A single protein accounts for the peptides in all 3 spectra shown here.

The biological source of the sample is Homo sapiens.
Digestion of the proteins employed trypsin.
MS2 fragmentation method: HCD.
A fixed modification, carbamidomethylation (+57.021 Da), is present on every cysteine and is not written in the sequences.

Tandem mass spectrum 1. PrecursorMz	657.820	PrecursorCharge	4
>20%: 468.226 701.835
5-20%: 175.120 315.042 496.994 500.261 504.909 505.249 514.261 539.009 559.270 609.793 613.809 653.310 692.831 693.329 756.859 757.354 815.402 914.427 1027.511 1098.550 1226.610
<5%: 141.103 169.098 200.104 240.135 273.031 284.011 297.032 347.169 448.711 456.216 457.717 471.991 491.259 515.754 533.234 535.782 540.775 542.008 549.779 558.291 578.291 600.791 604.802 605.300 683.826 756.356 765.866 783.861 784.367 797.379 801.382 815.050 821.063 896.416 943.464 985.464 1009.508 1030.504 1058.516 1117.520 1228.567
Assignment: APASEKGDGTLAQPSTSSQGPKGEGDR
Match probability: 99%
Also possible: nothing close
Fragment annotation: 141.10 (a2); 169.10 (b2); 175.12 (y1); 200.10 (internal AQ); 240.14 (b3); 347.17 (y3); 448.71 (b10-18(2+)); 456.22 (b5); 457.72 (b10(2+)); 468.23 (y14(3+)); 505.25 (b11-18(2+)); 514.26 (b11(2+)); 515.75 (y10(2+)); 533.23 (y5); 540.78 (b12-18(2+)); 549.78 (b12(2+)); 559.27 (y11(2+)); 600.79 (y12-18(2+)); 604.80 (b13-18(2+)); 605.30 (b13-17(2+)); 609.79 (y12(2+)); 613.81 (b13(2+)); 653.31 (y13(2+)); 692.83 (y14-18(2+)); 693.33 (y14-17(2+)); 701.84 (y14(2+)); 756.36 (b8); 756.86 (y15-18(2+)); 757.35 (y15-17(2+)); 765.87 (y15(2+)); 801.38 (y16(2+)); 815.40 (y8); 896.42 (b10-18); 914.43 (b10); 943.46 (y9); 985.46 (y20-18(2+)); 1009.51 (b11-18); 1027.51 (b11); 1030.50 (y10); 1098.55 (b12); 1117.52 (y11); 1226.61 (b13)

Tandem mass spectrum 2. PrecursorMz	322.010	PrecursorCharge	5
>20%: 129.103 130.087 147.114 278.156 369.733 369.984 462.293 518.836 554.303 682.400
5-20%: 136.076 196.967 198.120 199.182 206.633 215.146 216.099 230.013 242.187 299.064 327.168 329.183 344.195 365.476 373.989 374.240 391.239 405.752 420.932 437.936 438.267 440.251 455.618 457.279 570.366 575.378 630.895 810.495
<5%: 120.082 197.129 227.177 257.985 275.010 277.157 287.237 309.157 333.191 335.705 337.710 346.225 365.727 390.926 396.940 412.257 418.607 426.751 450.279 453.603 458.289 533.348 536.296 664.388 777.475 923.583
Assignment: LKSQILLKKYLMK
Match probability: 99%
Also possible: nothing close
Fragment annotation: 129.10 (y1-18); 130.09 (y1-17); 136.08 (imm(Y)); 147.11 (y1); 199.18 (internal IL-28); 216.10 (internal SQ); 227.18 (internal IL); 242.19 (b2); 277.16 (internal YL); 278.16 (y2); 329.18 (internal SQI); 333.19 (y5-17(2+)); 344.20 (internal KSQ); 346.23 (y8(3+)); 391.24 (y3); 405.75 (y6(2+)); 440.25 (b4-17); 455.62 (y11(3+)); 457.28 (b4); 462.29 (y7(2+)); 518.84 (y8(2+)); 533.35 (internal LKKY); 536.30 (y4-18); 554.30 (y4); 570.37 (b5); 575.38 (y9(2+)); 630.90 (y10-17(2+)); 682.40 (y5); 810.50 (y6); 923.58 (y7)

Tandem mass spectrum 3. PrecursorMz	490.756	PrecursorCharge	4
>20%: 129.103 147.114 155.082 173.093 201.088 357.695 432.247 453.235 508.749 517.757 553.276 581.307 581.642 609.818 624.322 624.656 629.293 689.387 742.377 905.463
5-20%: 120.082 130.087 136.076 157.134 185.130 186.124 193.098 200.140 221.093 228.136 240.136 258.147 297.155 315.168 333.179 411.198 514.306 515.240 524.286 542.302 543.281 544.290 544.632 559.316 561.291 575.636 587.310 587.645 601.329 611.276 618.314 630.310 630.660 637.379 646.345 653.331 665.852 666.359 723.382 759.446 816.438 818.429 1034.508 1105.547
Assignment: AEEGKNILAESQ(+0.98)KEVGEK
Match probability: 99%
Also possible: nothing close
Fragment annotation: 129.10 (y1-18); 130.09 (y1-17); 147.11 (y1); 157.13 (internal LA-28); 173.09 (a2); 185.13 (internal LA); 186.12 (internal GK); 200.14 (internal NI-28); 201.09 (b2); 228.14 (internal NI); 258.15 (y2-18); 315.17 (y3-18); 333.18 (y3); 432.25 (y4); 453.24 (y8(2+)); 508.75 (y9-18(2+)); 517.76 (y9(2+)); 543.28 (b15(3+)); 553.28 (y10(2+)); 561.29 (y5); 587.31 (y16(3+)); 587.65 (y16(3+) isotope); 609.82 (y11(2+)); 611.28 (b6-18); 629.29 (b6); 666.36 (y12(2+)); 689.39 (y6); 723.38 (y13(2+)); 742.38 (b7); 818.43 (y7); 905.46 (y8); 1034.51 (y9); 1105.55 (y10)

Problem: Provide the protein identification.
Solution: Myosin light chain kinase 2, skeletal/cardiac muscle (MYLK2, Q9H1R3).

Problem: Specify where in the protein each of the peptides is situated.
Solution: APASEKGDGTLAQPSTSSQGPKGEGDR (56-82), AEEGKNILAESQKEVGEK (193-210), LKSQILLKKYLMK (554-566).

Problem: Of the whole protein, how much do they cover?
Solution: 58/596 residues (10%).